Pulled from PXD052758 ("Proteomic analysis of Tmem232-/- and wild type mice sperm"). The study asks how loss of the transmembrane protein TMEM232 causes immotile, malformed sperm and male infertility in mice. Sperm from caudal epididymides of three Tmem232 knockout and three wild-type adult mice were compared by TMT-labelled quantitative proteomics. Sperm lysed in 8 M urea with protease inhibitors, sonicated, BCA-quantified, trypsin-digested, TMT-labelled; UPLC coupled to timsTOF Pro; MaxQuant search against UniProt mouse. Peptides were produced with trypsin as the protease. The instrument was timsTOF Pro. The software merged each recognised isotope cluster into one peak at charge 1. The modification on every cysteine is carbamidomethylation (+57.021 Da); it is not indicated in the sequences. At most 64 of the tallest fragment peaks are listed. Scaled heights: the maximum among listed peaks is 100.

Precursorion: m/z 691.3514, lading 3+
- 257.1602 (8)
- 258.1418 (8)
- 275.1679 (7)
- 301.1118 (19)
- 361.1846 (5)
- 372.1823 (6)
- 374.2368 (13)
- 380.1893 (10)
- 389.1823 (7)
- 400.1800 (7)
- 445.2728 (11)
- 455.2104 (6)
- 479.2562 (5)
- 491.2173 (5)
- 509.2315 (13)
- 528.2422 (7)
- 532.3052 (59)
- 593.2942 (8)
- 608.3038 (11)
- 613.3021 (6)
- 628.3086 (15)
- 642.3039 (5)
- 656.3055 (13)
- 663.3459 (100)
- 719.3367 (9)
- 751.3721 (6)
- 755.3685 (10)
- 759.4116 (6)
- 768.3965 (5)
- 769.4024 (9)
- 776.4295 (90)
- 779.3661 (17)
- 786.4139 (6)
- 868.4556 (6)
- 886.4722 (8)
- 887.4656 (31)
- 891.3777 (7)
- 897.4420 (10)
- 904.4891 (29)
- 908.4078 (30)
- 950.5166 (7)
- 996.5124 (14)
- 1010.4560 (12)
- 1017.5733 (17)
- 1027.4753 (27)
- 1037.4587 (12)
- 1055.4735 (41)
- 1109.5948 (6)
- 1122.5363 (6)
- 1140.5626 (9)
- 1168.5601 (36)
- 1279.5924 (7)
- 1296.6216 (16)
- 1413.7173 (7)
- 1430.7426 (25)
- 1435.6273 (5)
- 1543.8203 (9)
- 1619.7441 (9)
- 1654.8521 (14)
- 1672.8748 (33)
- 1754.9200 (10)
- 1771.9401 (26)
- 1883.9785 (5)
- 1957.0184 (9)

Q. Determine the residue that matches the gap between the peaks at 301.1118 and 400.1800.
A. A gap of 99.0682 fits valine (V), residue mass 99.0684.

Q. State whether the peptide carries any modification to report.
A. Yes, list deamidation on N1.

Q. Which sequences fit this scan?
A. N[Deamidated]GQVELHEFLQLMSAVQK
Match confidence: probable

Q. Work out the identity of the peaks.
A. y(2)-18 at 257.1602; y(2)-17 at 258.1418; y(2) at 275.1679; b(3) at 301.1118; y(3) at 374.2368; int. ELH at 380.1893; int. MSAV at 389.1823; b(4) at 400.1800; y(4) at 445.2728; int. VELH at 479.2562; int. ELHE at 509.2315; b(9)^2+ at 528.2422; y(5) at 532.3052; b(6) at 642.3039; y(6) at 663.3459; a(7) at 751.3721; y(7)-17 at 759.4116; y(7) at 776.4295; b(7) at 779.3661; y(15)^2+ at 886.4722; y(8)-17 at 887.4656; b(8)-17 at 891.3777; y(8) at 904.4891; b(8) at 908.4078; y(9) at 1017.5733; a(9) at 1027.4753; b(9)-18 at 1037.4587; b(9) at 1055.4735; a(10) at 1140.5626; b(10) at 1168.5601; b(11)-17 at 1279.5924; b(11) at 1296.6216; y(12)-17 at 1413.7173; y(12) at 1430.7426; y(13) at 1543.8203; y(14)-18 at 1654.8521; y(14) at 1672.8748; y(15)-17 at 1754.9200; y(15) at 1771.9401; y(17) at 1957.0184

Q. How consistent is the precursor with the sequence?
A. Error in ppm: -4.1 (calculated m/z 691.3542).